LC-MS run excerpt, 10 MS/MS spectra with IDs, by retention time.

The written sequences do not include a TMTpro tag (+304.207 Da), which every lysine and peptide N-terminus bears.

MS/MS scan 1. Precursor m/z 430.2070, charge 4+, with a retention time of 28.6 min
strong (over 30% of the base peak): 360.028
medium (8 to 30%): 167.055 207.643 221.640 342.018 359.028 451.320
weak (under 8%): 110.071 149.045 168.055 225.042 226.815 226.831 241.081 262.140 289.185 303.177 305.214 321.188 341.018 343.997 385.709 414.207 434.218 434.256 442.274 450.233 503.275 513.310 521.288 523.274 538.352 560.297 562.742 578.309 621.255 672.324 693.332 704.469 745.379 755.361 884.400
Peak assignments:
303.177  y2
434.218  y3
672.324  y5
442.274  b1
221.640  b1²⁺
513.310  b2
321.188  b3²⁺
385.709  b4²⁺
450.233  b5²⁺
755.361  y6-CH4SO
884.400  y7-CH4SO
414.207  prec-CH4SO⁴⁺
110.071  immonium H
305.214  intact tag
ID: HAQEEM(ox)THMQR - 99%
Calculated mass: 1716.7997 Da
Share of listed intensity explained: 20%

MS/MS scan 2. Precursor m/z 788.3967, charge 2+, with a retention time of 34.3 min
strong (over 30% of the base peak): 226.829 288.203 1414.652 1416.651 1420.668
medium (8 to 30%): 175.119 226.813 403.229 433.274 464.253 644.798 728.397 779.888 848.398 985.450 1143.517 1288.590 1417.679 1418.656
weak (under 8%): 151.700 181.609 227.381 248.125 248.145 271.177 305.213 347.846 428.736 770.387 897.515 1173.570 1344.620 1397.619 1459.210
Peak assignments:
175.119  y1
288.203  y2
403.229  y3
848.398  y7
985.450  y8
1143.517  y10
433.274  b1
728.397  b4
428.736  b5²⁺
464.253  b6²⁺
1173.570  b8
1288.590  b9
644.798  b9²⁺
271.177  y2-NH3
779.888  prec-NH3²⁺
305.213  intact tag
ID: QGTHQAMDDIR - 99%
Calculated mass: 1574.7796 Da
Share of listed intensity explained: 49%

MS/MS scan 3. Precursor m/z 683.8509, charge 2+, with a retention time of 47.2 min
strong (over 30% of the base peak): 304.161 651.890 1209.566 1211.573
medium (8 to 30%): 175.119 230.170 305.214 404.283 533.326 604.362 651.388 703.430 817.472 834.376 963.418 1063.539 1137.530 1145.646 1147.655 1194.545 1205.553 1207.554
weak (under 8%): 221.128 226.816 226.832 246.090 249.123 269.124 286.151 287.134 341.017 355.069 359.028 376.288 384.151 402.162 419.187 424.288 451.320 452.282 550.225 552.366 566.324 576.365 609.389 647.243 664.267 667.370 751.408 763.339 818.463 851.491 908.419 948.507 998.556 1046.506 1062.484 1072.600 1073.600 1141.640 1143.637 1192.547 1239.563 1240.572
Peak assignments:
175.119  y1
304.161  y2
419.187  y3
550.225  y4
664.267  y5
763.339  y6
834.376  y7
963.418  y8
404.283  b1
533.326  b2
604.362  b3
703.430  b4
817.472  b5
948.507  b6
1063.539  b7
286.151  y2-H2O
287.134  y2-NH3
402.162  y3-NH3
647.243  y5-NH3
1046.506  b7-NH3
376.288  a1
576.365  a3
305.214  intact tag
ID: VEAVNMDER - 99%
Calculated mass: 1365.6883 Da
Share of listed intensity explained: 41%

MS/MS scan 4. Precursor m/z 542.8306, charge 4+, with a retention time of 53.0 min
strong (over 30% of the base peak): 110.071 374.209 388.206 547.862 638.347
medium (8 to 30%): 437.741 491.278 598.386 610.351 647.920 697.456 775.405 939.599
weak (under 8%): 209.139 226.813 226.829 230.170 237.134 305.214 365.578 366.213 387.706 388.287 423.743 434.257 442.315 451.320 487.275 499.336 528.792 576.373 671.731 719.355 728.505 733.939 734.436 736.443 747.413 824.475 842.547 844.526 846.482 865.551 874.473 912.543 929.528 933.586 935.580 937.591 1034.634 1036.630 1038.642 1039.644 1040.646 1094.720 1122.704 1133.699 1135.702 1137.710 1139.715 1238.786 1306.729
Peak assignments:
451.320  y1
442.315  y2²⁺
499.336  y3²⁺
1094.720  y4
547.862  y4²⁺
365.578  y4³⁺
598.386  y5²⁺
647.920  y6²⁺
697.456  y7²⁺
434.257  b1
491.278  b2
638.347  b3
775.405  b4
388.206  b4²⁺
874.473  b5
437.741  b5²⁺
487.275  b6²⁺
528.792  b7-H2O²⁺
610.351  a3
747.413  a4
846.482  a5
209.139  int(HV-CO)
237.134  int(HV)
110.071  immonium H
305.214  intact tag
ID: EGFHVVTPNKK - 99%
Calculated mass: 2167.2935 Da
Share of listed intensity explained: 76%

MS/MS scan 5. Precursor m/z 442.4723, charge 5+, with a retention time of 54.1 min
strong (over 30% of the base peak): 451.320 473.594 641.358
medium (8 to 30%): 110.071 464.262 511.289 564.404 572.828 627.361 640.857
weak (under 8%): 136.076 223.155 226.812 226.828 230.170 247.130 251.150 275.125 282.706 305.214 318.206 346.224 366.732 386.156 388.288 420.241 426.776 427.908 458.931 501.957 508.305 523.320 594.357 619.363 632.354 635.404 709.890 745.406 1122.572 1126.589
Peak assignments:
451.320  y1
564.404  y2
282.706  y2²⁺
420.241  b1
426.776  b2²⁺
508.305  b3²⁺
572.828  b4²⁺
641.358  b5²⁺
427.908  b5³⁺
709.890  b6²⁺
473.594  b6³⁺
511.289  b7³⁺
632.354  b5-H2O²⁺
223.155  int(HL-CO)
247.130  int(HH-CO)
251.150  int(HL)
275.125  int(HH)
110.071  immonium H
136.076  immonium Y
305.214  intact tag
ID: DKYEHHLLLK - 99%
Calculated mass: 2207.3248 Da
Share of listed intensity explained: 74%

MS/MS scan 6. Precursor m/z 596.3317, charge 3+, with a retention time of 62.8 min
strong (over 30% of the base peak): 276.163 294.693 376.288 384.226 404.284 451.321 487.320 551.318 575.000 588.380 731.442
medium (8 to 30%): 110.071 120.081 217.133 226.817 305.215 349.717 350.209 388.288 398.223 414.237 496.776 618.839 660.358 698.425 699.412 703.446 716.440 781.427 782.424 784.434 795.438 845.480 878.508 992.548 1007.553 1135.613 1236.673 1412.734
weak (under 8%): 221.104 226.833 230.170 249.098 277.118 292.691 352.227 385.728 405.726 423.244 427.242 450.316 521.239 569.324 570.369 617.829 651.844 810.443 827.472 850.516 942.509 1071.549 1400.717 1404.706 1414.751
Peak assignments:
451.321  y1
588.380  y2
294.693  y2²⁺
716.440  y3
845.480  y4
423.244  y4²⁺
992.548  y5
496.776  y5²⁺
1236.673  y7
618.839  y7²⁺
404.284  b1
551.318  b2
795.438  b4
942.509  b5
1071.549  b6
570.369  y2-H2O
698.425  y3-H2O
699.412  y3-NH3
350.209  y3-NH3²⁺
827.472  y4-H2O
414.237  y4-H2O²⁺
487.320  b2-CH4SO
731.442  b4-CH4SO
878.508  b5-CH4SO
1007.553  b6-CH4SO
1135.613  b7-CH4SO
376.288  a1
575.000  prec-CH4SO³⁺
277.118  int(FE)
521.239  int(PFFE)
110.071  immonium H
120.081  immonium F
305.215  intact tag
ID: VM(ox)PFFEQHK - 99%
Calculated mass: 1785.9733 Da
Share of listed intensity explained: 71%

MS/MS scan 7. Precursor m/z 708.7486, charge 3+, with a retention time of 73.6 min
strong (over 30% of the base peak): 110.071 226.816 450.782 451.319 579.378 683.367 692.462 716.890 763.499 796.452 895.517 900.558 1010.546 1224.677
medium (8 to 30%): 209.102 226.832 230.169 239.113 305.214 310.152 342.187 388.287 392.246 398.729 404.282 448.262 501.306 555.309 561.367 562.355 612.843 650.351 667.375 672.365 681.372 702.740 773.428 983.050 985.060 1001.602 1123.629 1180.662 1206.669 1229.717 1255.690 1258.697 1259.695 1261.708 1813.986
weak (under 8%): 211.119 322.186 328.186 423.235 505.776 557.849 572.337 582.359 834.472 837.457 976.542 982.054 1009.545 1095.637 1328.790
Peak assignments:
451.319  y1
579.378  y2
692.462  y3
763.499  y4
900.558  y5
450.782  y5²⁺
1001.602  y6
501.306  y6²⁺
557.849  y7²⁺
1229.717  y8
1328.790  y9
392.246  b1
555.309  b2
683.367  b3
796.452  b4
895.517  b5
1010.546  b6
1123.629  b7
1224.677  b8
681.372  b9²⁺
716.890  b10²⁺
773.428  b11²⁺
837.457  b12²⁺
561.367  y2-H2O
562.355  y2-NH3
1206.669  b8-H2O
672.365  b9-H2O²⁺
1095.637  a7
702.740  prec-H2O³⁺
209.102  int(HA)
211.119  int(TH-CO)
239.113  int(TH)
310.152  int(THA)
322.186  int(HAI)
328.186  int(IVD)
423.235  int(ITHA)
110.071  immonium H
305.214  intact tag
ID: SYQIVDITHAIQK - 99%
Calculated mass: 2123.2236 Da
Share of listed intensity explained: 75%

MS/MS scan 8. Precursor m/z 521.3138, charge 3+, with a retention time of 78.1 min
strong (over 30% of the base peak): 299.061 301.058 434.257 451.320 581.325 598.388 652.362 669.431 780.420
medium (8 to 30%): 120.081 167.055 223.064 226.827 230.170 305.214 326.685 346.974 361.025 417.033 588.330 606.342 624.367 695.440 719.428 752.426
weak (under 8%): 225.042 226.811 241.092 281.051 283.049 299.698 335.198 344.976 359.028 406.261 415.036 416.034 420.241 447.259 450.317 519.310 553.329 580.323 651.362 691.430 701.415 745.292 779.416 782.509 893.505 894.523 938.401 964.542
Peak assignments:
451.320  y1
598.388  y2
299.698  y2²⁺
669.431  y3
782.509  y4
434.257  b1
581.325  b2
652.362  b3
780.420  b4
893.505  b5
964.542  b6
406.261  a1
553.329  a2
624.367  a3
752.426  a4
120.081  immonium F
305.214  intact tag
ID: EFAQLAFK - 99%
Calculated mass: 1560.9161 Da
Share of listed intensity explained: 64%

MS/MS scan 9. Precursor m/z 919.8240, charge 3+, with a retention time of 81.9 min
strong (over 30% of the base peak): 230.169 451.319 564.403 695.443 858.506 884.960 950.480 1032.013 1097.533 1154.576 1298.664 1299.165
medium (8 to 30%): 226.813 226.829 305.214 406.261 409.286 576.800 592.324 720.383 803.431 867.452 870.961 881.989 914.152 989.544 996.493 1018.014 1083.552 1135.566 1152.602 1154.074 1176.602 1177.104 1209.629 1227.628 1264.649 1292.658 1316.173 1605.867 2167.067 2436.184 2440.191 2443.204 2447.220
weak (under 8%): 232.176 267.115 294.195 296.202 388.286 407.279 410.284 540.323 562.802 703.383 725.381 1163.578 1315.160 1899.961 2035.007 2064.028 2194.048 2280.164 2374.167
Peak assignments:
451.319  y1
564.403  y2
695.443  y3
858.506  y4
989.544  y5
1209.629  y7
1176.602  y17²⁺
406.261  b1
592.324  b3
720.383  b4
867.452  b5
996.493  b6
1152.602  b7
576.800  b7²⁺
725.381  b10²⁺
803.431  b12²⁺
884.960  b13²⁺
1899.961  b14
950.480  b14²⁺
1032.013  b15²⁺
2194.048  b16
1097.533  b16²⁺
1154.074  b17²⁺
1135.566  b7-NH3
914.152  prec-NH3³⁺
305.214  intact tag
1154.576  b17²⁺ M+1
1177.104  y17²⁺ M+1
ID: TGEQFERPVTVGYMYMLK - 99%
Calculated mass: 2756.4527 Da
Share of listed intensity explained: 57%

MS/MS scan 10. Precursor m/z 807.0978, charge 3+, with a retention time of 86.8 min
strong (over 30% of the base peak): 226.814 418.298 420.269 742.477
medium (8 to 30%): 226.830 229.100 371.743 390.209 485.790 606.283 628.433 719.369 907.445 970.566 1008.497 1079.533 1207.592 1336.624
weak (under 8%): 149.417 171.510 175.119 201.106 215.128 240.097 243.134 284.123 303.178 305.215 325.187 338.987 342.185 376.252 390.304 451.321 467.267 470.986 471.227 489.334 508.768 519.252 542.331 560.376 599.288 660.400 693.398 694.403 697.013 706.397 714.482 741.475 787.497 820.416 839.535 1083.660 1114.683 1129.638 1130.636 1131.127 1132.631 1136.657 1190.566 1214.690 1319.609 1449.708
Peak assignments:
175.119  y1
303.178  y2
390.209  y3
519.252  y4
606.283  y5
719.369  y6
820.416  y7
907.445  y8
1008.497  y9
1079.533  y10
1207.592  y11
1336.624  y12
1449.708  y13
418.298  b1
628.433  b3
742.477  b4
839.535  b5
970.566  b6
1083.660  b7
1190.566  y11-NH3
1319.609  y12-NH3
390.304  a1
714.482  a4
201.106  int(PM-CO)
229.100  int(PM)
243.134  int(IE)
325.187  int(PLN)
342.185  int(PMI)
471.227  int(PMIE)
599.288  int(PMIEQ)
305.215  intact tag
ID: LPLNPMIEQATSTLSESQR - 99%
Calculated mass: 2418.2749 Da
Share of listed intensity explained: 64%

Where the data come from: The enzyme used for digestion was trypsin. Note that the instrument was Orbitrap Fusion Lumos.